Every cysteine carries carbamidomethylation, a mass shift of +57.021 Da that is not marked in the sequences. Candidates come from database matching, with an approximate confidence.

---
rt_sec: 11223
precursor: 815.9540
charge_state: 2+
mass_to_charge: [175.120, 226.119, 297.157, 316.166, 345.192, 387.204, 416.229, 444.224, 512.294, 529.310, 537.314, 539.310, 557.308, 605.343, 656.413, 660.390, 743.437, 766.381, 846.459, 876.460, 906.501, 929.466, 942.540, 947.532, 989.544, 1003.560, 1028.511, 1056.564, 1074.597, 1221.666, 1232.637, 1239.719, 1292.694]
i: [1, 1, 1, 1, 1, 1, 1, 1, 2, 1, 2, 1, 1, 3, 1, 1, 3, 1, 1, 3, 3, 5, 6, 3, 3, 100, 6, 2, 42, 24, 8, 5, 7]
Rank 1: ALGPAFAPYSSPLLAR
Match confidence: near certain, 99%
Runners-up: none
PTMs: none; Formula: C77H119N19O20; Monoisotopic mass: 1629.8879 Da; Error: +3.4 ppm; Explained intensity: 76%; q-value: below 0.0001; Source protein: HEAT repeat-containing protein (BN1205_012790, B9PYG8); Position in protein: 767-782; Organism: Toxoplasma gondii; Residues whose order the peaks leave open: A1-P4, S11-A15
Marked peaks: 175.120 -> y1; 226.119 -> int GPA; 316.166 -> int PAF; 387.204 -> int PAFA; 557.308 -> b6; 656.413 -> y6; 743.437 -> y7; 906.501 -> y8; 1003.560 -> y9; 1074.597 -> y10; 1221.666 -> y11; 1292.694 -> y12

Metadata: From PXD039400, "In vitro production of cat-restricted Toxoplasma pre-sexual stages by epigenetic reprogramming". The study covers Homo sapiens and Toxoplasma gondii RH. Sample conditions: strain: RH AP2XII-1 mAID / AP2XI-2 mAID; material: infected human foreskin fibroblast cells; genotype: AP2XII-1 and AP2XI-2 conditional double knockdown (auxin-inducible degron); treatment: indole-3-acetic acid (AP2 depletion); time: 48 h; medium: DMEM with 10% fetal bovine serum. Protease: trypsin. MS/MS acquired on Q Exactive HF.